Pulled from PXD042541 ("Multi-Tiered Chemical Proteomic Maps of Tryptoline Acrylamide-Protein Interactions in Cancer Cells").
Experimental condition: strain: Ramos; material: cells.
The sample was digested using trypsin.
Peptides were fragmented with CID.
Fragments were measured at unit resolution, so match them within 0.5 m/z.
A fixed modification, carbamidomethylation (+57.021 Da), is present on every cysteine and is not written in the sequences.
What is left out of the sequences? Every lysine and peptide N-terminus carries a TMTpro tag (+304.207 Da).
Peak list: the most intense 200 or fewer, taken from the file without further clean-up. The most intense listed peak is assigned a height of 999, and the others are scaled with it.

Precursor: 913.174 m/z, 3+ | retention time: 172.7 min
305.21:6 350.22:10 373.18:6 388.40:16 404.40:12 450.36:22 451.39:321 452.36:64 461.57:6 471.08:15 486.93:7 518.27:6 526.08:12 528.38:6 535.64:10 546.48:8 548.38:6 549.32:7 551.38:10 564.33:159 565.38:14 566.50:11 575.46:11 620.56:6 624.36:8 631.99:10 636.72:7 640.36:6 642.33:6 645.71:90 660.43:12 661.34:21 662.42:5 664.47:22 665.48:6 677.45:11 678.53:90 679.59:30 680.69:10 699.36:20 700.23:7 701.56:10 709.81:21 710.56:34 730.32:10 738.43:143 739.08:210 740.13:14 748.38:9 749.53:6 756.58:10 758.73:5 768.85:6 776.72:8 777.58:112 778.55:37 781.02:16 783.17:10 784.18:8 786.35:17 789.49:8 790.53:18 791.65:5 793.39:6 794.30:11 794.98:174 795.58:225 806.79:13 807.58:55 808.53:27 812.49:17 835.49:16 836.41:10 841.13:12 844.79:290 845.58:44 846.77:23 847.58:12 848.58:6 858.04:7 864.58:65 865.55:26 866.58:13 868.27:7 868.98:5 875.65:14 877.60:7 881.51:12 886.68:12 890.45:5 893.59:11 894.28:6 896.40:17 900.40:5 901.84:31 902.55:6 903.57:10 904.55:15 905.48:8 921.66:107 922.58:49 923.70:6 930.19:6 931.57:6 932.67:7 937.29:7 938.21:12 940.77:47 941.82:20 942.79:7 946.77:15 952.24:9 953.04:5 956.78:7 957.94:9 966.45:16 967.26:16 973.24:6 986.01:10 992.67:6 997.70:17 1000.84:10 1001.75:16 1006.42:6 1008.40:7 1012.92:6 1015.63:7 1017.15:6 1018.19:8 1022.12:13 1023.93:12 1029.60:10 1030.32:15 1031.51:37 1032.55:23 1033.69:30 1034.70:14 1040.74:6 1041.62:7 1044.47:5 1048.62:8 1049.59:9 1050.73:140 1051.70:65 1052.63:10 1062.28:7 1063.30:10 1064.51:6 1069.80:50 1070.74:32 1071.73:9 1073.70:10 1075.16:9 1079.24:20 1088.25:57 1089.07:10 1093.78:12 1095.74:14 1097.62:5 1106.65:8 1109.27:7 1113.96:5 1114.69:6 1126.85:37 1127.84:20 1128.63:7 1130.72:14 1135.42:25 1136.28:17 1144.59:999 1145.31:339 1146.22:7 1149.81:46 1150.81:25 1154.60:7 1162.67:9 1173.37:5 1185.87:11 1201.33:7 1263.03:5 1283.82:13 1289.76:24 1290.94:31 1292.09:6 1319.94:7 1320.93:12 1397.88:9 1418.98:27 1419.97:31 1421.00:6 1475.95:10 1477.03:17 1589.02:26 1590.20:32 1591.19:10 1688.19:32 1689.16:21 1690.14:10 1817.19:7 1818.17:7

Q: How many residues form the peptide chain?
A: A total of 19 residues.

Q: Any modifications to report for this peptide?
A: No, nothing to report.

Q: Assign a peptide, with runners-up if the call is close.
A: VFLIYEGYEGLVEGGENIK
ID confidence: confident, 99%
Not ruled out: none close

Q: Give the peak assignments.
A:
m/z 451.39: y1
m/z 452.36: y1 M+1
m/z 645.71: b8^2
m/z 664.47: b3
m/z 665.48: b3 M+1
m/z 678.53: y3
m/z 679.59: y3 M+1
m/z 738.43: b10^2
m/z 777.58: b4
m/z 778.55: b4 M+1
m/z 794.98: b11^2
m/z 807.58: y4
m/z 808.53: y4 M+1
m/z 844.79: b12^2
m/z 864.58: y5
m/z 865.55: y5 M+1
m/z 921.66: y6
m/z 940.77: b5
m/z 941.82: b5 M+1
m/z 1033.69: y7-17
m/z 1034.70: y7-17 M+1
m/z 1050.73: y7
m/z 1069.80: b6
m/z 1070.74: b6 M+1
m/z 1126.85: b7
m/z 1127.84: b7 M+1
m/z 1135.42: b18-18^2
m/z 1144.59: b18^2
m/z 1149.81: y8
m/z 1150.81: y8 M+1
m/z 1289.76: b8
m/z 1418.98: b9
m/z 1589.02: b11
m/z 1590.20: b11 M+1

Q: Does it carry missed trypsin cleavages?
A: The peptide contains none.

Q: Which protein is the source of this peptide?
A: ATP-dependent 6-phosphofructokinase, liver type (PFKL, P17858), residues 48 to 66.